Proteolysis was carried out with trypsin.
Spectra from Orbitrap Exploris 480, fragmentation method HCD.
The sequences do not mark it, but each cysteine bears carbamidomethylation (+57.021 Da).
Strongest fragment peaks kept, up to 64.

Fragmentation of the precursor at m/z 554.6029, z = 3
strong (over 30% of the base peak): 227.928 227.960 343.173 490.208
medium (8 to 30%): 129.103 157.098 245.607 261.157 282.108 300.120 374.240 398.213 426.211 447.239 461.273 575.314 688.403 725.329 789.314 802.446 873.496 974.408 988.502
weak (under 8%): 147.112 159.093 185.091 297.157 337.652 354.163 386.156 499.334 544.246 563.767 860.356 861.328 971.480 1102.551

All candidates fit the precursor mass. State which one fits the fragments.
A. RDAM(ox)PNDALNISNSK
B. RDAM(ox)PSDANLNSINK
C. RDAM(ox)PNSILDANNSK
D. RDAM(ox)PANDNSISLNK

Option B: RDAM(ox)PSDANLNSINK.

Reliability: 0.99
Interpreted peaks: 129.103 y1-H2O; 147.112 y1; 157.098 int. PS-CO; 185.091 int. PS; 245.607 b4²⁺; 261.157 y2; 282.108 int. PSD-H2O; 300.120 int. PSD; 337.652 b6²⁺; 343.173 b3; 374.240 y3; 386.156 b7-H2O²⁺; 426.211 b4-CH4SO; 461.273 y4; 490.208 b4; 544.246 b10²⁺; 575.314 y5; 688.403 y6; 789.314 b7; 802.446 y7; 860.356 b8; 873.496 y8; 971.480 y9-NH3; 974.408 b9; 988.502 y9